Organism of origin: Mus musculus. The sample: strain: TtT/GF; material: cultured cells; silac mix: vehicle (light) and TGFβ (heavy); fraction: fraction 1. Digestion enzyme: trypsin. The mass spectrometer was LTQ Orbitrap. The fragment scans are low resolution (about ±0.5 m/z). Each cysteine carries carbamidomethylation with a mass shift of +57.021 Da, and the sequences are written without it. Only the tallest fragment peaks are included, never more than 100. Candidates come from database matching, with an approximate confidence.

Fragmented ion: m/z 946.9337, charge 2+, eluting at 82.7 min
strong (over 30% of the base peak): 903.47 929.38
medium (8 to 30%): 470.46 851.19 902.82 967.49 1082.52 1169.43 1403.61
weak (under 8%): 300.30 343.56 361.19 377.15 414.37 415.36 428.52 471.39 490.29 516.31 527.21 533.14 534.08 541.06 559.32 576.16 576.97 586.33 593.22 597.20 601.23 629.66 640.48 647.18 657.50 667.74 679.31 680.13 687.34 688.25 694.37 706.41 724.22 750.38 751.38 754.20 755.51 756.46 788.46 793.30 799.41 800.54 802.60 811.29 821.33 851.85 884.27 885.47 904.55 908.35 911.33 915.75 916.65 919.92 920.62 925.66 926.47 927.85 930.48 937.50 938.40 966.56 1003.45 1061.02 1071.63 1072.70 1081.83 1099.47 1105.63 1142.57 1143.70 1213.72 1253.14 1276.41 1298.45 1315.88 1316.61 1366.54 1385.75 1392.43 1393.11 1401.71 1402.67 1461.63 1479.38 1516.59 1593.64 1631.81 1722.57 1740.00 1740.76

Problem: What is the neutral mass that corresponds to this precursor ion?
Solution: The neutral mass is 1891.853 Da, from (m/z − 1.00728) × 2.

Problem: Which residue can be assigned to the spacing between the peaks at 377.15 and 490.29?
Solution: Between the peaks lies a gap of 113.14, matching leucine or isoleucine (L/I), for which the residue mass is 113.08.

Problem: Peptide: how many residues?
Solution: Its length is 16 residues.

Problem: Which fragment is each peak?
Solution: 527.21 [y4] | 640.48 [y5 +L] | 755.51 [y6 +D] | 967.49 [y8 +PD] | 1082.52 [y9 +D] | 1169.43 [y10 +S] | 1316.61 [y11 +F] | 1403.61 [y12 +S] | 1516.59 [y13 +I] | 1631.81 [y14 +D] | 377.15 [b3 +TCD] | 490.29 [b4 +I] | 724.22 [b6 +SF] | 926.47 [b8 +SD] | 1366.54 [b12] | 1740.76 [b15 +LNF] | 1385.75 [y12-H2O] | 706.41 [b6-H2O] | 793.30 [b7-H2O] | 908.35 [b8-H2O] | 1461.63 [b13-H2O]

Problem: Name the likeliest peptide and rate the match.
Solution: TCDISFSDPDDLLNFK[+6.0201]
Confidence in the match: very high

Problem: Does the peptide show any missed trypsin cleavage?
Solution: Missed cleavages: none.

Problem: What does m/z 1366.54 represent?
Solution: m/z 1366.54 is assigned as b12, that is, the first 12 residues (TCDISFSDPDDL), charge 1+.

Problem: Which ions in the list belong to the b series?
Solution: b3, b4, b6, b8, b12 and b15.

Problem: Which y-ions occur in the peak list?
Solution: y4, y5, y6, y8, y9, y10, y11, y12, y13 and y14.